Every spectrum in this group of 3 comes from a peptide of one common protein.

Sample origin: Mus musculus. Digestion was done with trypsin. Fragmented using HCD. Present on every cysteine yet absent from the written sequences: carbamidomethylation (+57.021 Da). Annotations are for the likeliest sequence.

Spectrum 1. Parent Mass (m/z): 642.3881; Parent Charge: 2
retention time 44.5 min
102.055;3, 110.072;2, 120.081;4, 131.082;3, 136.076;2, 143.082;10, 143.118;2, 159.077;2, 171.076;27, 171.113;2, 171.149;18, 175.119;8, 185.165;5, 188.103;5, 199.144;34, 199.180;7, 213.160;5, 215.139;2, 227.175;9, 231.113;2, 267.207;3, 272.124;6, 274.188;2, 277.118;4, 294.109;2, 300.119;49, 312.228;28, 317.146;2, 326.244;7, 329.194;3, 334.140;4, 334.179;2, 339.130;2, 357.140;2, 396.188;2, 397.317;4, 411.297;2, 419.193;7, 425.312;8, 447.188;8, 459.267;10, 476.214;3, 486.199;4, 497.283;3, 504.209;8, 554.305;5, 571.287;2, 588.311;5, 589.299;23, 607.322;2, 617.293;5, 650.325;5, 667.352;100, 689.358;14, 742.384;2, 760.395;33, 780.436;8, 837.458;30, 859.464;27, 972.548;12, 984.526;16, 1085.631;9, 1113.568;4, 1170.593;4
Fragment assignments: [(175.119, "y1 +R"), (274.188, "y2 +V"), (459.267, "y4 +GQ"), (588.311, "y5 +E"), (689.358, "y6 +T"), (760.395, "y7 +A"), (859.464, "y8 +V"), (972.548, "y9 +L"), (1085.631, "y10 +L"), (199.144, "b2 +VV"), (312.228, "b3 +L"), (425.312, "b4 +L"), (571.287, "y5-NH3"), (742.384, "y7-H2O"), (171.149, "a2"), (397.317, "a4"), (326.244, "int(VLL)"), (102.055, "imm. E")]
Ranking:
#1 VVLLVATEGQVR | near certain, 99%

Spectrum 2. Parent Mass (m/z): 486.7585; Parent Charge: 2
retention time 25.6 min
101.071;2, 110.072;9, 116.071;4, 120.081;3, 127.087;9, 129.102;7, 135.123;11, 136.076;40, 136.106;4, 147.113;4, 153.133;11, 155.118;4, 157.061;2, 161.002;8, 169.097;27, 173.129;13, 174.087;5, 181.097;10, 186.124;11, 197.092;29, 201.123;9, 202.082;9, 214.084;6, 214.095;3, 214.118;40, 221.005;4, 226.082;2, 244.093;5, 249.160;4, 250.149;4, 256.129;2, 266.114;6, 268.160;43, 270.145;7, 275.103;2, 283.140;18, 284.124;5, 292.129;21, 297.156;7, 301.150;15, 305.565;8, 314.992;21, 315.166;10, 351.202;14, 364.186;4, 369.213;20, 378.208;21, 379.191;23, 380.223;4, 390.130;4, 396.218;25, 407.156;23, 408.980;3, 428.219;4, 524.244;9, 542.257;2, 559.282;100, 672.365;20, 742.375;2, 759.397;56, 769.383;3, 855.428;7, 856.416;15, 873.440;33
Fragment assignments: [(153.133, "y1 +K[+6.0201]"), (268.160, "y2 +D"), (396.218, "y3 +Q"), (559.282, "y4 +Y"), (672.365, "y5 +I"), (759.397, "y6 +S"), (873.440, "y7 +N"), (214.118, "b2 +VN"), (301.150, "b3 +S"), (135.123, "y1-H2O"), (136.106, "y1-NH3"), (250.149, "y2-H2O"), (378.208, "y3-H2O"), (379.191, "y3-NH3"), (542.257, "y4-NH3"), (742.375, "y6-NH3"), (855.428, "y7-H2O"), (856.416, "y7-NH3"), (428.219, "y7-H2O 2+"), (197.092, "b2-NH3"), (283.140, "b3-H2O"), (284.124, "b3-NH3"), (186.124, "a2"), (173.129, "int(SI-CO)"), (174.087, "int(NS-CO)"), (201.123, "int(SI)"), (202.082, "int(NS)"), (244.093, "int(QD)"), (292.129, "int(YQ)"), (297.156, "int(NSI-H2O)"), (315.166, "int(NSI)"), (364.186, "int(SIY)"), (407.156, "int(YQD)"), (101.071, "imm. Q"), (136.076, "imm. Y")]
Ranking:
#1 VNSIYQDK[+6.0201] | near certain, 99%

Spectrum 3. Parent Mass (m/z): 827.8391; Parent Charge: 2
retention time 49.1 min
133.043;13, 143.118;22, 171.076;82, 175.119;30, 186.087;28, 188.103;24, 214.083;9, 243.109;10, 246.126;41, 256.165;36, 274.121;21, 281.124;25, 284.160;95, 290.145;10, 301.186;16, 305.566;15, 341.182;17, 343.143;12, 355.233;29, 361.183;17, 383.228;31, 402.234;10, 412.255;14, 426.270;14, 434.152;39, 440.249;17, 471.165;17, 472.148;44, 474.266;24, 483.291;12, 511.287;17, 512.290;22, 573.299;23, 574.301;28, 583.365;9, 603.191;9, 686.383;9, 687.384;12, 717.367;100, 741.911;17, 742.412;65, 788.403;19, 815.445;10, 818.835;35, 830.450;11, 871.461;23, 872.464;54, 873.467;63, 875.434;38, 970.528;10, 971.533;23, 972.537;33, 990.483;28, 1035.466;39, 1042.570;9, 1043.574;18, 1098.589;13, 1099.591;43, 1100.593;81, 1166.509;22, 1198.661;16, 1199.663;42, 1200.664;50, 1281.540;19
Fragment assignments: [(175.119, "y1 +R"), (290.145, "y2 +D"), (361.183, "y3 +A"), (474.266, "y4 +L"), (717.367, "y6 +GW"), (788.403, "y7 +A"), (875.434, "y8 +S"), (1035.466, "y9 +C"), (1166.509, "y10 +M"), (1281.540, "y11 +D"), (186.087, "b2 +QG"), (243.109, "b3 +G"), (471.165, "b5-H2O"), (472.148, "b5-NH3"), (603.191, "b6-NH3"), (818.835, "precursor-H2O 2+"), (133.043, "imm. C(cam)")]
Ranking:
#1 QGGMDMCSAGWLADR | near certain, 99%

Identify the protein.
Aggrecan core protein (Acan, Q61282).